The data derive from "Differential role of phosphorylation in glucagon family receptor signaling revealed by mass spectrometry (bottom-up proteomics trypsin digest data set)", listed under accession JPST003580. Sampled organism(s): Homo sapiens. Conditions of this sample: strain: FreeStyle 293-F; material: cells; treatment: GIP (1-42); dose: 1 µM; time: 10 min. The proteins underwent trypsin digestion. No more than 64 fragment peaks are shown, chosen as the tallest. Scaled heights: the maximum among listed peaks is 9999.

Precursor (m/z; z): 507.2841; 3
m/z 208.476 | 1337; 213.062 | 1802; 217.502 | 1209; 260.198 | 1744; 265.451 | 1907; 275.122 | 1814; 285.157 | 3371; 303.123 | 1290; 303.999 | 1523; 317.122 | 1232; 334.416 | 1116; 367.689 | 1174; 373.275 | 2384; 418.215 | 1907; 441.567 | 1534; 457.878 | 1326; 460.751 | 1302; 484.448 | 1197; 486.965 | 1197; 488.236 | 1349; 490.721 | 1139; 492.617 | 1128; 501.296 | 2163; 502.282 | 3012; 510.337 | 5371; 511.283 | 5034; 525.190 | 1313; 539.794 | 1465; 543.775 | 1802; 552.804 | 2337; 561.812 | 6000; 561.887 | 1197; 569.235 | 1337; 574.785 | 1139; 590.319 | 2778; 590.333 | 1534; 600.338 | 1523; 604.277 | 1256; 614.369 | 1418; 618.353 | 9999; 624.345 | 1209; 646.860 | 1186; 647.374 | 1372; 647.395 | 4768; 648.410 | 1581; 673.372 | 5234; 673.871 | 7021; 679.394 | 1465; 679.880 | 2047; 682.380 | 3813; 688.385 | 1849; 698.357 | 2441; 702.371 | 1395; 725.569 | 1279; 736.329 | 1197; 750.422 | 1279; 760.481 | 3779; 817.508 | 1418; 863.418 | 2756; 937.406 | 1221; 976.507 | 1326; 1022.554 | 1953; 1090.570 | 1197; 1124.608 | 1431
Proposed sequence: [Carbamidomethyl]-VQLTTC[Carbamidomethyl]IHHIIK
Match confidence: 90%
Theoretical neutral mass: 1518.8341 Da | Intensity explained: 50% | Species: Homo sapiens | Observed mass: 1518.830 Da | Residues whose order the peaks leave open: I11-K12
Peak annotations: 260.20: y2; 285.16: b2; 373.28: y3; 460.75: y7 2+; 501.30: int. IHHI; 502.28: y8-H2O 2+; 510.34: y4; 511.28: y8 2+; 552.80: y9-H2O 2+; 561.81: y9 2+; 600.34: b5; 618.35: y10 2+; 647.40: y5; 673.37: y11-H2O 2+; 673.87: y11-NH3 2+; 682.38: y11 2+; 760.48: y6